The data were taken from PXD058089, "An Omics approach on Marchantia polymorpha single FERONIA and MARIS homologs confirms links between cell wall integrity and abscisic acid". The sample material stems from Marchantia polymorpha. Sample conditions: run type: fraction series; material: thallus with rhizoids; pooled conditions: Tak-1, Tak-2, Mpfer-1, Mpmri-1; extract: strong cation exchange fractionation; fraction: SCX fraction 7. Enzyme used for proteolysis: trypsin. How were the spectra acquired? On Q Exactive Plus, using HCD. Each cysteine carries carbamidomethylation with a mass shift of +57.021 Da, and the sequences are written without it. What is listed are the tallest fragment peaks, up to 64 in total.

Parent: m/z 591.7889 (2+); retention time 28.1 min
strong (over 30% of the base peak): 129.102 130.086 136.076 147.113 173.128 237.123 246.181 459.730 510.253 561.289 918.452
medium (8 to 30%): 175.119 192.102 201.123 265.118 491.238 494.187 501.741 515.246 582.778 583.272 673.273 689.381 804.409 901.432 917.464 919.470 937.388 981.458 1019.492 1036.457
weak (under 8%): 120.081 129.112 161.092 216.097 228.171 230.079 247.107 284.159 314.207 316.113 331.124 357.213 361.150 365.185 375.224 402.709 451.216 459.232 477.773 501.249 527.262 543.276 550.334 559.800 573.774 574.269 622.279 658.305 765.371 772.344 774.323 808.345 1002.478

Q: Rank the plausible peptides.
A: YTNDKGEEVK
Certainty: highly likely, 90%

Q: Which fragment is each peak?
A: y1-H2O at 129.10; y1-NH3 at 130.09; imm(Y) at 136.08; y1 at 147.11; internal TN at 216.10; y2-H2O at 228.17; internal ND at 230.08; a2 at 237.12; y2 at 246.18; b2-H2O at 247.11; b2 at 265.12; internal GEE at 316.11; internal TND at 331.12; y3-H2O at 357.21; b3-H2O at 361.15; y3 at 375.22; y7++ at 402.71; y8-NH3++ at 451.22; y8++ at 459.73; b4 at 494.19; y9-H2O++ at 501.25; y9-NH3++ at 501.74; y9++ at 510.25; y5-H2O at 543.28; y5 at 561.29; parent-H2O++ at 582.78; parent-NH3++ at 583.27; b5 at 622.28; y6 at 689.38; y7 at 804.41; b7 at 808.35; y8-NH3 at 901.43; y8 at 918.45; b8 at 937.39; y9-NH3 at 1002.48; y9 at 1019.49; b9 at 1036.46

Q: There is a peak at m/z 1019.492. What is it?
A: m/z 1019.492 corresponds to y9, i.e. the last 9 residues (TNDKGEEVK), charge 1+.